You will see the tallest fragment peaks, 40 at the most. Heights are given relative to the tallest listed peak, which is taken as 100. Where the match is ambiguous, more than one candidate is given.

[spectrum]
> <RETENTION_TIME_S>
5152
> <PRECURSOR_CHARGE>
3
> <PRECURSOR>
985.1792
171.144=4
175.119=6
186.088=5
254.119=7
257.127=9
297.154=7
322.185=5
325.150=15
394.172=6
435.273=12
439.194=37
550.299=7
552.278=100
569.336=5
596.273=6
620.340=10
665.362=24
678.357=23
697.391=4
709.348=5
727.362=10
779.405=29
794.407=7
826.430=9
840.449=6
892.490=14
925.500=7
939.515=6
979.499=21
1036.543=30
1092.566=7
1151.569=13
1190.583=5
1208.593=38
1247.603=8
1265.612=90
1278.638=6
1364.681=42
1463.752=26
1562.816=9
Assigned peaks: 175.12 y1 +R | 322.19 y2 +F | 435.27 y3 +L | 550.30 y4 +D | 678.36 y6 +GA | 779.41 y7 +T | 892.49 y8 +L | 1036.54 y10 +GS | 1151.57 y11 +D | 1208.59 y12 +G | 1265.61 y13 +G | 1364.68 y14 +V | 1463.75 y15 +V | 1562.82 y16 +V | 325.15 b4 | 439.19 b5 +N | 552.28 b6 +L | 665.36 b7 +I | 794.41 b8 +E | 1092.57 b11 +QGI | 1278.64 b13 +DA | 1247.60 y13-H2O | 297.15 a4 | 186.09 int. AN | 257.13 int. AAN
Proposed sequence: (-17.03)-QAAANLIEQGIDALVVVGGDGSLTGADLFR
Certainty: 99%
Lower-ranked matches: none
Modifications: cyclisation to pyroglutamate on the N-terminus
Molecular formula: C129H209N35O44
Monoisotopic mass: 2952.5193 Da
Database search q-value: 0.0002
Precursor neutral mass: 2952.516 Da
Order taken from the database: Q1-A4, Q9-I11, D12-A13, G21-S22, G25-A26

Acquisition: Protease used: trypsin.